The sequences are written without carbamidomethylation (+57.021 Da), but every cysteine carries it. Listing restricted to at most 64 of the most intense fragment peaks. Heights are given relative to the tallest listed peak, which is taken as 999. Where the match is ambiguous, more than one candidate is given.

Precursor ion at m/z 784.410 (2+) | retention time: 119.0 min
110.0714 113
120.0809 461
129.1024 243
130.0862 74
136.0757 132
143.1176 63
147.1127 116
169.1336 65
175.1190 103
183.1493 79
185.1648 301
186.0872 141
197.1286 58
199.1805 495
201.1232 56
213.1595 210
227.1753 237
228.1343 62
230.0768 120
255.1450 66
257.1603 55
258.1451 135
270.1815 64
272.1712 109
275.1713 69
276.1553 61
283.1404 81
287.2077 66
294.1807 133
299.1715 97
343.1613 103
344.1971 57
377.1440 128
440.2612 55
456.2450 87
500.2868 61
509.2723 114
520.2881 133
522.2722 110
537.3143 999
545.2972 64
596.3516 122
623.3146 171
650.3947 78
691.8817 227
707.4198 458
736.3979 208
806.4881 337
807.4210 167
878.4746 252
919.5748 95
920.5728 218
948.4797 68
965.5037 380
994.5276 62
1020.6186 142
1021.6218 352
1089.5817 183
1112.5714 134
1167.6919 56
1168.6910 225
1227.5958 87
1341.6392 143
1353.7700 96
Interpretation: LLNDFSAALNSFQK, probability 99%
Modified residues: none
Elemental formula: C71H110N18O22
Bond coverage: 10 of 13
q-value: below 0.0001
From protein: Syntaxin-7 (stx7l, A0A8C4DJL8)
Taxon: Dicentrarchus labrax
Measured neutral mass: 1566.805 Da
Order not shown by the fragments: S11-F12
Assignments: 147.1127 y(1), 275.1713 y(2), 509.2723 y(4), 623.3146 y(5), 736.3979 y(6), 878.4746 y(8), 965.5037 y(9), 1112.5714 y(10), 1227.5958 y(11), 1341.6392 y(12), 227.1753 b(2), 456.2450 b(4), 129.1024 y(1)-H2O, 130.0862 y(1)-NH3, 257.1603 y(2)-H2O, 258.1451 y(2)-NH3, 948.4797 y(9)-NH3, 199.1805 a(2), 299.1715 int ALN, 343.1613 int LND, 377.1440 int NDF, 120.0809 immonium F
Looks chimeric with: VLGQFTLVGIPPAPR/2 at m/z 782.96, with 175.1190 y(1), 213.1595 b(2), 270.1815 b(3), 272.1712 y(2), 440.2612 y(4), 537.3143 y(5), 650.3947 y(6), 707.4198 y(7), 806.4881 y(8), 919.5748 y(9), 1020.6186 y(10), 1167.6919 y(11)

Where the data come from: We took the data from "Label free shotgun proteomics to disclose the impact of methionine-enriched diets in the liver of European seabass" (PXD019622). The sample analysed here came from Dicentrarchus labrax. Recorded for this sample: material: liver; time: 85 days of feeding. Digest: trypsin. What were the spectra measured on? Q Exactive.